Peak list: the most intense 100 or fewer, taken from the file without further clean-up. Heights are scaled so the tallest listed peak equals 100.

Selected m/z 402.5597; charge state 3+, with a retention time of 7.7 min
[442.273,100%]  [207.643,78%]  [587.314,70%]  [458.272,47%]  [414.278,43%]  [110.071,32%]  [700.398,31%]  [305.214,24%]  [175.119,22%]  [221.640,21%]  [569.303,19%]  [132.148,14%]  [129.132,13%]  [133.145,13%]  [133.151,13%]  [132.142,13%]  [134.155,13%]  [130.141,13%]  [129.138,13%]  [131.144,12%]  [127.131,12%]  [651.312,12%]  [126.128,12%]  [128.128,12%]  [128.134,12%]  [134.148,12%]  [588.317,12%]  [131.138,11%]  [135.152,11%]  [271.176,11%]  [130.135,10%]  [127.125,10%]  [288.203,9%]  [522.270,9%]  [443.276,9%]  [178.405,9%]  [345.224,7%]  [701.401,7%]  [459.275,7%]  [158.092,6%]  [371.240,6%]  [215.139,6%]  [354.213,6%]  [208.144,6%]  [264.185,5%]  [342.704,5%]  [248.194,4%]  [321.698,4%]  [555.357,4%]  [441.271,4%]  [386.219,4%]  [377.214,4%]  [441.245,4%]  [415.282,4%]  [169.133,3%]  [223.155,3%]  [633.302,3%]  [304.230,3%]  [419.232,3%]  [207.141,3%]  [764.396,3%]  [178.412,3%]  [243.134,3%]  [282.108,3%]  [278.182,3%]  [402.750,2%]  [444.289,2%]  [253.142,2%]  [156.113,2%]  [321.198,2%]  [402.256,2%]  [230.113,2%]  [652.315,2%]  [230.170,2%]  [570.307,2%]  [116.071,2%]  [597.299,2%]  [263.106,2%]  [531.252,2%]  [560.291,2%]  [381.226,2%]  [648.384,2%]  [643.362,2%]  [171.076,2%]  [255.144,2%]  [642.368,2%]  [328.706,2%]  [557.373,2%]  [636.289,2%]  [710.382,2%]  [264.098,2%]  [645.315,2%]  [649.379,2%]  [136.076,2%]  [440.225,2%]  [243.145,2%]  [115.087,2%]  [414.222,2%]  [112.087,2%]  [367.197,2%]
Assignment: (+304.21)-HIESM(+15.99)IR (favoured, 70%) or (+304.21)-HLESM(+15.99)LR (outside chance, 30%)
Ions assigned for the first candidate: y1 at 175.119, y2 at 288.203, y4 at 522.270, y5 at 651.312, y6 at 764.396, b1 at 442.273, b1(2+) at 221.640, b2 at 555.357, b2(2+) at 278.182, b3(2+) at 342.704, b4(2+) at 386.219, y1-NH3 at 158.092, y2-NH3 at 271.176, y3-CH4SO at 371.240, y4-CH4SO at 458.272, y5-CH4SO at 587.314, y5-H2O at 633.302, y6-CH4SO at 700.398, b4-H2O(2+) at 377.214, a1 at 414.278, precursor-CH4SO(3+) at 381.226, Imm-H at 110.071, Imm-R-NH3 at 112.087, cleaved tag at 305.214, reporter ion at 126.128, reporter ion at 127.125, reporter ion at 127.131, reporter ion at 128.128, reporter ion at 128.134, reporter ion at 129.132, reporter ion at 129.138, reporter ion at 130.135, reporter ion at 130.141, reporter ion at 131.138, reporter ion at 131.144, reporter ion at 132.142, reporter ion at 132.148, reporter ion at 133.145, reporter ion at 133.151, reporter ion at 134.148, reporter ion at 134.155, reporter ion at 135.152, a1 13C at 415.282, b1 13C at 443.276, y4-CH4SO 13C at 459.275, y5-CH4SO 13C at 588.317, y5 13C at 652.315, y6-CH4SO 13C at 701.401

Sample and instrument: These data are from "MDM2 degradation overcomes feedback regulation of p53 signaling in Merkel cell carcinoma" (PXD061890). Sample species: Homo sapiens. The proteins underwent trypsin digestion. Acquisition details: instrument Orbitrap Fusion Lumos, fragmentation HCD.